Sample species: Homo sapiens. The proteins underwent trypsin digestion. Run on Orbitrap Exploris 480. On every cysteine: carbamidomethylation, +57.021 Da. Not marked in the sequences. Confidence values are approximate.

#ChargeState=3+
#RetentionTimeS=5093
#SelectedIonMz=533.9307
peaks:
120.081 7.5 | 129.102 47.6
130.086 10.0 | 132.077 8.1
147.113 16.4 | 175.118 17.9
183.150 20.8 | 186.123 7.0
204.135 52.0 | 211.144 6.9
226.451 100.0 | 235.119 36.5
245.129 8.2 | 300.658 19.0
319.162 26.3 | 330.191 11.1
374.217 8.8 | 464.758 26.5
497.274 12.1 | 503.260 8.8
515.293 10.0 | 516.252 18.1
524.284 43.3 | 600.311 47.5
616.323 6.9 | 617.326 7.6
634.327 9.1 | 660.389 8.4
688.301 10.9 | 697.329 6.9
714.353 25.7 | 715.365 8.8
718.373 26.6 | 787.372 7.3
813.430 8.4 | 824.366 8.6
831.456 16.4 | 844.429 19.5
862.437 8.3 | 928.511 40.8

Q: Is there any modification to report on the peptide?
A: No modification to report.

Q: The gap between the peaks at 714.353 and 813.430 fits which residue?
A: The residue mass of valine (V) is 99.068, which matches the gap of 99.077.

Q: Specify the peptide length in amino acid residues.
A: The peptide has 14 residues.

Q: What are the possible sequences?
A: QGMLEEVVNPEAQR
Conf.: 0.99

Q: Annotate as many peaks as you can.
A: 175.118 y1+ +R, 374.217 y3+ +AQ, 503.260 y4+ +E, 600.311 y5+ +P, 300.658 y5++, 714.353 y6+ +N, 813.430 y7+ +V, 688.301 b6+, 787.372 b7+ +V, 697.329 y6-NH3+
Further peaks fit a co-eluting peptide: HPITNAIDGK, charge 2, m/z 533.29; its peaks: 147.113 y1+, 204.135 y2+, 235.119 b2+, 319.162 y3+, 617.326 y6+, 718.373 y7+, 831.456 y8+, 928.511 y9+